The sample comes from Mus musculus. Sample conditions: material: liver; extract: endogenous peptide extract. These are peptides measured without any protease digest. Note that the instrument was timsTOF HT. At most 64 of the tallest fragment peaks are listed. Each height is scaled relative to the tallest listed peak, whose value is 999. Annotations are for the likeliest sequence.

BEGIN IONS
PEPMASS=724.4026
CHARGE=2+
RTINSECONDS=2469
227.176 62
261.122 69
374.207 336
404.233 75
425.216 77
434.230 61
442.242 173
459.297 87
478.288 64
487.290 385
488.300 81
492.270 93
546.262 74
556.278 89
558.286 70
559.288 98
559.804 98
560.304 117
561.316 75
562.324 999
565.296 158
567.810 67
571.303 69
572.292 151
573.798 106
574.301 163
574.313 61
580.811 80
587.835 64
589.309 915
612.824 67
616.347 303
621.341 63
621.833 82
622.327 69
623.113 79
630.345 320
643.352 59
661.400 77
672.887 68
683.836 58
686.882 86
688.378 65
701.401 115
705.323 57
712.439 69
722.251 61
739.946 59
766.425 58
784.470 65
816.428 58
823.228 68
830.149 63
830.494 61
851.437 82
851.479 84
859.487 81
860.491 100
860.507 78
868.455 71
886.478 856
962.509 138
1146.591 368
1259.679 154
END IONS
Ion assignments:
562.324: y5
661.400: y6 +V
859.487: y8 +PT
442.242: b4
589.309: b5 +F
886.478: b8 +PTV
492.270: b9^2 +P
1146.591: b10 +Y
573.798: b10^2
1259.679: b11 +L
630.345: b11^2
686.882: b12^2 +L
425.216: b4-17
571.303: b5-18
572.292: b5-17
868.455: b8-18
565.296: b10-17^2
621.341: b11-18^2
621.833: b11-17^2
561.316: a5
227.176: int LL
261.122: int PY
374.207: int PYL
487.290: int PYLL
Possible peptides:
* ANKQFPTVPYLLG [high, 99%]
Modified residues: none
Elemental formula: C69H106N16O18
Precursor error: +2.4 ppm
Share of listed intensity explained: 64%
Cleavages seen: 8 of 12
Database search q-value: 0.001
Precursor neutral mass: 1446.791 Da